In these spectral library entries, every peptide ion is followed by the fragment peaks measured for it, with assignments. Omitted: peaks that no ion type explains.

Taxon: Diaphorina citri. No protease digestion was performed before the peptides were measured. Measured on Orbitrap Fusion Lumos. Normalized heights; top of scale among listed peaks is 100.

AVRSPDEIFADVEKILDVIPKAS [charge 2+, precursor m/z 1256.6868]
120.0804	8	Imm-F
226.1553	43	internal PK
297.1921	12	internal PKA
305.1820	7	y3+
327.2143	8	b3+
328.1868	11	internal LDV
402.2352	100	y4+
515.3210	15	y5+
614.3907	11	y6+
626.3279	21	b6+
755.3654	11	b7+
827.4368	7	b15-NH3++
835.9408	14	b15++
836.4452	25	b15++ M+1
842.4949	6	y8+
868.4634	15	b8+
892.4886	13	b16++
950.0026	29	b17++
999.5335	22	b18++
1015.5159	14	b9+
1056.0709	22	b19++
1056.5798	35	b19++ M+1
1086.5510	13	b10+
1195.6591	20	b22-NH3++
1201.5898	40	b11+
1204.1794	16	b22++
1247.6758	9	precursor-H2O++
1300.6600	19	b12+
1311.7717	9	y12+
1429.7118	21	b13+
1557.7858	8	b14+
1898.9910	8	b17+
1899.9976	13	b17+ M+1
Estimated confidence: 99%

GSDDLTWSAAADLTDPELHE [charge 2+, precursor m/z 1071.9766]
102.0549	7	Imm-E
110.0711	20	Imm-H
145.0603	5	b2+
159.0907	12	Imm-W
213.0866	6	internal DP
215.1382	6	internal LT
251.1491	7	internal LH
285.1184	44	y2+
318.0944	7	internal SDD
340.1877	6	internal PEL
357.1062	7	b4-H2O+
375.1133	15	b4+
398.2035	16	y3+
443.1776	6	internal TDPE
460.2048	10	a5+
470.1883	5	b5-H2O+
477.2405	11	internal PELH
488.1971	6	b5+
571.2358	10	b6-H2O+
589.2479	9	b6+
624.2978	100	y5+
739.3203	15	y6+
757.3121	8	b7-H2O+
840.3678	11	y7+
953.4567	12	y8+
1068.4786	13	y9+
1139.5116	15	y10+
1210.5538	18	y11+
1281.5896	10	y12+
1368.6288	24	y13+
1554.7046	8	y14+
Estimated confidence: 99%

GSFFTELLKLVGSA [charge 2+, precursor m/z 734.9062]
102.0548	8	Imm-E
117.0658	9	a2+
120.0807	100	Imm-F
145.0605	35	b2+
159.0762	11	y2-H2O+
177.0868	27	y2+
216.0974	16	y3-H2O+
234.1076	23	y3+
242.1862	12	internal LK
249.1238	8	internal FT
274.1182	62	b3-H2O+
292.1285	21	b3+
315.1666	10	y4-H2O+
333.1776	8	y4+
344.1820	11	internal TEL
446.2597	7	y5+
457.2664	8	internal TELL
491.2499	7	internal FTEL
522.2322	7	b5-H2O+
574.3554	42	y6+
651.2726	10	b6-H2O+
687.4402	30	y7+
764.3615	17	b7-H2O+
782.3676	15	b7+
800.5248	21	y8+
877.4455	12	b8-H2O+
895.4547	16	b8+
929.5701	21	y9+
1030.6147	26	y10+
1118.6138	10	b10-H2O+
1136.6344	33	b10+
1177.6846	9	y11+
1235.7028	15	b11+
Estimated confidence: 99%